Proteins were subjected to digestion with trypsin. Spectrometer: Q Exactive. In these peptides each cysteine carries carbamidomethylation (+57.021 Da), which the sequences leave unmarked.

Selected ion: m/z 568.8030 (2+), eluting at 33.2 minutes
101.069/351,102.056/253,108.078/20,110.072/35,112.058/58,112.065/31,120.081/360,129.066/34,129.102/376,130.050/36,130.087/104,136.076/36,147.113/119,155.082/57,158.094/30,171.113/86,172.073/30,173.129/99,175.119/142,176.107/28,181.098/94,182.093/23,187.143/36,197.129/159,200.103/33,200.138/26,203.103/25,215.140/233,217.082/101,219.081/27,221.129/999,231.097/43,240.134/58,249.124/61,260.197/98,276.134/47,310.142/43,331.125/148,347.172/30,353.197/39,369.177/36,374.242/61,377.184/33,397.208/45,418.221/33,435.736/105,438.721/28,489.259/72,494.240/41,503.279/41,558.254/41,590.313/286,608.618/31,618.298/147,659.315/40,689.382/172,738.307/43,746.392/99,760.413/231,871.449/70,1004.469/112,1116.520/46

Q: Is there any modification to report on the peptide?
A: No modifications to list.

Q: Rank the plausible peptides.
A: TFQAVSENLK
Estimated confidence: 99%

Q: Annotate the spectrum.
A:
- imm(E), 102.056
- imm(F), 120.081
- y1-H2O, 129.102
- y1-NH3, 130.087
- y1, 147.113
- internal-AV, 171.113
- internal-QA, 200.103
- internal-SE, 217.082
- a2, 221.129
- b2, 249.124
- y2, 260.197
- internal-FQ, 276.134
- internal-SEN, 331.125
- internal-FQA, 347.172
- y3, 374.242
- b3, 377.184
- y8-H2O++, 435.736
- y4, 503.279
- y5, 590.313
- y6, 689.382
- y7, 760.413
- y8-NH3, 871.449
Further peaks fit a co-eluting peptide: ELEPTEEEKEAGWR [z=3] - y1 175.119, y3 418.221, y4 489.259, y5 618.298, y6 746.392